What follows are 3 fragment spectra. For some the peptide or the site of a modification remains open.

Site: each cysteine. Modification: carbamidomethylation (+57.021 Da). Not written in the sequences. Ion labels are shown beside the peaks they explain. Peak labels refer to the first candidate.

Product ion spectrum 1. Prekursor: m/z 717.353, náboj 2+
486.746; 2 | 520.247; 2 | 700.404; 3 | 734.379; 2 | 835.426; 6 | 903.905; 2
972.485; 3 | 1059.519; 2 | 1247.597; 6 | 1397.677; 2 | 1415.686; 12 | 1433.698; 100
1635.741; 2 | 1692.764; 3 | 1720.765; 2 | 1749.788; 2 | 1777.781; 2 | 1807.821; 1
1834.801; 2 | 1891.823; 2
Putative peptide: no confident match

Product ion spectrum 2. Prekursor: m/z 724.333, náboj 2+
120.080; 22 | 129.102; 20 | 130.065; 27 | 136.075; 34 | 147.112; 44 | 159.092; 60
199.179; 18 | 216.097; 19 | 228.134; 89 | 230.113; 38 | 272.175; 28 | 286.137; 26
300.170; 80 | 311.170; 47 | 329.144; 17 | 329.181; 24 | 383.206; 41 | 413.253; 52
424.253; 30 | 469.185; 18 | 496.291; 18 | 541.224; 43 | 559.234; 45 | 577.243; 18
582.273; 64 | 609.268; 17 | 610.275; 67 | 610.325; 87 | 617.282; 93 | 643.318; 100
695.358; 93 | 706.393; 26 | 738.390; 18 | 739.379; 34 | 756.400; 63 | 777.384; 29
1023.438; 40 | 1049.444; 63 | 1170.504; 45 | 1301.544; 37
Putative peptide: unknown

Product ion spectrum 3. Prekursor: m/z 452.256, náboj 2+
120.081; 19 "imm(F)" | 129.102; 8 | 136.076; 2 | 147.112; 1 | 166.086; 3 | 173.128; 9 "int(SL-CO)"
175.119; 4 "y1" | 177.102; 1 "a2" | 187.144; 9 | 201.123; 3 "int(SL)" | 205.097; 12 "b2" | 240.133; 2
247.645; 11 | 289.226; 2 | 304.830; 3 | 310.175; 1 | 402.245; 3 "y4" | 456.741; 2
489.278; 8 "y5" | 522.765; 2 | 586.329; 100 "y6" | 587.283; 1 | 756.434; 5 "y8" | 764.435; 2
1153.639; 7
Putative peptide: FGLPSLGGR
Posterior probability: 95%
Other possibilities: -
Chemical formula: C41H66N12O11
Calculated mass: 902.4974 Da
Protein: Signal-induced proliferation-associated protein 1 (Sipa1, P46062)

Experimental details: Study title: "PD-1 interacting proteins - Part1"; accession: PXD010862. Species: Mus musculus. Proteins were subjected to digestion with trypsin. Acquisition was done on Orbitrap Fusion Lumos. Multiply charged fragments may be listed at their singly charged m/z, since the data were charge-deconvoluted.